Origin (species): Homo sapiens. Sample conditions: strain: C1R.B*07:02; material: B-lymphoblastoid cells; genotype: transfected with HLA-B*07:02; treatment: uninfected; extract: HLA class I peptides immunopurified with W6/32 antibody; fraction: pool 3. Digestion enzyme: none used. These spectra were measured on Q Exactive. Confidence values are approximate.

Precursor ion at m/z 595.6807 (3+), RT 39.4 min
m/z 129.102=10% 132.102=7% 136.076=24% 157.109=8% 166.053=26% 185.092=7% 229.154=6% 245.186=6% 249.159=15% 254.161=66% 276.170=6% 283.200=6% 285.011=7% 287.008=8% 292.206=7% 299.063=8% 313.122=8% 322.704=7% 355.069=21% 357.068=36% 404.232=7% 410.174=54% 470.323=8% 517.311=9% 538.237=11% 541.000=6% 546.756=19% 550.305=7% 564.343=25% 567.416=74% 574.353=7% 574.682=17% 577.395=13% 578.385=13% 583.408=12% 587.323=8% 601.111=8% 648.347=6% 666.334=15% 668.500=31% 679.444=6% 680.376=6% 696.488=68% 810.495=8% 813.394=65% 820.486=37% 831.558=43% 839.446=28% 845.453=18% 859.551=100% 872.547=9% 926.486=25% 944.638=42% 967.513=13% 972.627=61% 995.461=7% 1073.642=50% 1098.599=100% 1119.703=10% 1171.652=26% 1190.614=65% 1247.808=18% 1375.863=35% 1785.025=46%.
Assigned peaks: {"y1+": 166.053, "y2+": 313.122, "y3+": 410.174, "y4+": 538.237, "y5+": 666.334, "y6+": 813.394, "y7+": 926.486, "b4+": 470.323, "b5+": 583.408, "b5++": 292.206, "b6+": 696.488, "b7+": 859.551, "b8+": 972.627, "b9+": 1119.703, "b10+": 1247.808, "b11+": 1375.863, "b13++": 810.495, "b5-H2O++": 283.200, "a7+": 831.558, "a8+": 944.638, "precursor+": 1785.025, "internal-FKQ": 404.232, "internal-IFKQ": 517.311, "imm Y": 136.076}
Sequence: GRKKLLYIFKQPFM(+15.99)
Est. probability: 0.99
Mods: oxidation on M14; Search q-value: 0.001; Protein match: Tumor necrosis factor receptor superfamily member 9 (TNFRSF9, Q07011); Protein positions: 216-229; Order not fixed by the main ion series: G1-K4